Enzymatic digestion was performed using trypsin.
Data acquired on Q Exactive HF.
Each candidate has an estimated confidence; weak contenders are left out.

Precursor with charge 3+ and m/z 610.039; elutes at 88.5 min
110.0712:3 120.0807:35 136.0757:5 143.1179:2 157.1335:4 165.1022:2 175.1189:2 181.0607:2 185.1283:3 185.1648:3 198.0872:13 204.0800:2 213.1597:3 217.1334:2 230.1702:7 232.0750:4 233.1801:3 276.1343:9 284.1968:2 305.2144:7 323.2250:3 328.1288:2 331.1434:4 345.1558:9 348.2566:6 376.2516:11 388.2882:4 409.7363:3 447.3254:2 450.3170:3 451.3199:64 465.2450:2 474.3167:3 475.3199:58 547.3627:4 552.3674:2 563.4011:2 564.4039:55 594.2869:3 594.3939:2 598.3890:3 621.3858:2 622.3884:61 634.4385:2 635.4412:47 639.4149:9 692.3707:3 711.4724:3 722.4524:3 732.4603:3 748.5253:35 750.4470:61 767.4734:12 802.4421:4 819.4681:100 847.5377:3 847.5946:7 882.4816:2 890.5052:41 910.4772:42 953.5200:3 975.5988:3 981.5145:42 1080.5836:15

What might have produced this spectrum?
1. (tmtpro)-AVFQC(cam)AVLALK(tmtpro) (prob. 99%)

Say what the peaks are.
451.32 (y1); 564.40 (y2); 635.44 (y3); 748.53 (y4); 847.59 (y5); 376.25 (b1); 475.32 (b2); 622.39 (b3); 750.45 (b4); 910.48 (b5); 981.51 (b6); 1080.58 (b7); 348.26 (a1); 447.33 (a2); 594.39 (a3); 722.45 (a4); 882.48 (a5); 953.52 (a6); 157.13 (LA-CO internal); 185.13 (LA internal); 185.16 (VL-CO internal); 204.08 (C(cam)A-CO internal); 213.16 (VL internal); 232.08 (C(cam)A internal); 276.13 (FQ internal); 284.20 (AVL internal); 331.14 (C(cam)AV internal); 120.08 (F immonium); 305.21 (whole tag)

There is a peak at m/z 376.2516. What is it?
m/z 376.2516 is identified as b1, representing the first residue (A), charge 1+.

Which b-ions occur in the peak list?
b1, b2, b3, b4, b5, b6 and b7.

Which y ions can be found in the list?
y1, y2, y3, y4 and y5.